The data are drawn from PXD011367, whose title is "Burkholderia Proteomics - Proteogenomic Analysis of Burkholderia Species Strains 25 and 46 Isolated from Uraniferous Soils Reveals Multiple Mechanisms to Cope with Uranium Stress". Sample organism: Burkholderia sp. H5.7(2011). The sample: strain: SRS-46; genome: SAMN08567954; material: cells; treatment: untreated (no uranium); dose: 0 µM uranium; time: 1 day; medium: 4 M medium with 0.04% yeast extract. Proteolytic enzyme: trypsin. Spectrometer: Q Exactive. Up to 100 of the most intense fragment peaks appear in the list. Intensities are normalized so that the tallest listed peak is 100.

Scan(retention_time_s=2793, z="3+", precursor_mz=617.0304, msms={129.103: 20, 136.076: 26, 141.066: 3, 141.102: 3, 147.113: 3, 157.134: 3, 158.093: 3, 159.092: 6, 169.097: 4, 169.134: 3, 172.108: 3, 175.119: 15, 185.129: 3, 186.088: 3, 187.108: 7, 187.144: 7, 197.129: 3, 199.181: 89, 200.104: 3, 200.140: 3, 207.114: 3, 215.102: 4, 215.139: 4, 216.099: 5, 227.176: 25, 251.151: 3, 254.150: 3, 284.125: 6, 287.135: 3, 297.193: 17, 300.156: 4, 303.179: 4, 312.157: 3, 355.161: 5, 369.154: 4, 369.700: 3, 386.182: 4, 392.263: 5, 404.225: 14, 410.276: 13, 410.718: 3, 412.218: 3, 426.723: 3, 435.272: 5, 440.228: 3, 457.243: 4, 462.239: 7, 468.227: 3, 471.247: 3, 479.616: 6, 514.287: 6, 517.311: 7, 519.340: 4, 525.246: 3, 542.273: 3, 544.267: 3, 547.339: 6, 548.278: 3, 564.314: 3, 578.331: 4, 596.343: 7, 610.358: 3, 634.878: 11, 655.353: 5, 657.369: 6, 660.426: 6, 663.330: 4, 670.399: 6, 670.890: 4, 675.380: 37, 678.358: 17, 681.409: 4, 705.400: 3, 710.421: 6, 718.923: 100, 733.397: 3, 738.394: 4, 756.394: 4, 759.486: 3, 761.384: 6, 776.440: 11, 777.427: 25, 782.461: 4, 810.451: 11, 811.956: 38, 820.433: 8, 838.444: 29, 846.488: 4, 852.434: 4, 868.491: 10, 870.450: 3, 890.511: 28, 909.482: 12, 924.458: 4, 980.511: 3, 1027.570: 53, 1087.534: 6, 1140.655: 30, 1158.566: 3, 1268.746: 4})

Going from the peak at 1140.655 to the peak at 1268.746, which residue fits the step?
Delta = 128.091; match: lysine (K) (residue mass 128.095).

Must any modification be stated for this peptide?
No, there is none to report.

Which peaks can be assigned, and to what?
141.102: internal PA-28
157.134: internal IA-28
158.093: y1-17
169.097: internal PA
175.119: y1
185.129: internal IA
199.181: a2
200.140: internal AK
227.176: b2
251.151: internal LH
284.125: internal ADP
297.193: internal PAK
300.156: internal IAD
355.161: internal ADPA
410.276: internal PAKL
412.218: internal DPAK
435.272: y3
514.287: y8(2+)
547.339: internal PAKLH
564.314: y4
634.878: y10(2+)
670.399: y11(2+)
678.358: y5
718.923: y12(2+)
776.440: y13(2+)
777.427: y6
811.956: y14(2+)
868.491: y15(2+)
890.511: y7
1027.570: y8
1140.655: y9
1268.746: y10

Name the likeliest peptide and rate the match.
LIADPAKLHLVNEFLR
Estimated probability: 99%
Competing matches: none